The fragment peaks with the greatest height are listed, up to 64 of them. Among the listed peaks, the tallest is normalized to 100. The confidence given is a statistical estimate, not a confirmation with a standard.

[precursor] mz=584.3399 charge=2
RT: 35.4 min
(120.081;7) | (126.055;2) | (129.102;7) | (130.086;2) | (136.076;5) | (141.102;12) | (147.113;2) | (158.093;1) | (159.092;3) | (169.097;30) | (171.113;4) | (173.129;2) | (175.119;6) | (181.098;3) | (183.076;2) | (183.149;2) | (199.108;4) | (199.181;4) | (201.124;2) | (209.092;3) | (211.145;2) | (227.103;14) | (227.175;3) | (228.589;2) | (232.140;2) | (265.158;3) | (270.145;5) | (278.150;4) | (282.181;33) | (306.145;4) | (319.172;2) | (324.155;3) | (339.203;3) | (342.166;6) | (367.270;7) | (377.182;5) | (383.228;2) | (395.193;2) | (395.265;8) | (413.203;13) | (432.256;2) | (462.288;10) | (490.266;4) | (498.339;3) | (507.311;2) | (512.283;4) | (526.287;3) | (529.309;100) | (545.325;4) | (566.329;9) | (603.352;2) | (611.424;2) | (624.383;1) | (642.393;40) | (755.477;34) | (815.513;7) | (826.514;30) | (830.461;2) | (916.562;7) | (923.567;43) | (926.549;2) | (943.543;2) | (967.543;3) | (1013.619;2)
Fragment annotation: y1 175.119, y2 232.140, y3 319.172, y4 432.256, y5 529.309, y5^2+ 265.158, y6 642.393, y7 755.477, y8 826.514, y9 923.567, y9^2+ 462.288, b3 342.166, b4 413.203, b5 526.287, y1-NH3 158.093, y5-NH3 512.283, y6-H2O 624.383, b2-H2O 227.103, b3-H2O 324.155, b4-H2O 395.193, PA-CO internal 141.102, PA internal 169.097, TP-CO internal 171.113, LS-CO internal 173.129, TP-H2O internal 181.098, LP-CO internal 183.149, TP internal 199.108, LL-CO internal 199.181, LS internal 201.124, LP internal 211.145, LL internal 227.175, TPA internal 270.145, PAL internal 282.181, TPAL internal 383.228, PALL internal 395.265
Match: (+42.01)-TTPALLPLSGR
Certainty: confident
Mods: acetylation on the N-terminus

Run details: The analysed material came from Homo sapiens. Sample conditions: material: stress granule immunoprecipitate; genotype: FUS wild type; treatment: anti-GFP pull-down (GFP-G3BP1); stress: sodium arsenite 0.5 mM. Proteins were proteolysed with trypsin. Mass spectrometer: Orbitrap Exploris 480. Fragmentation method: HCD.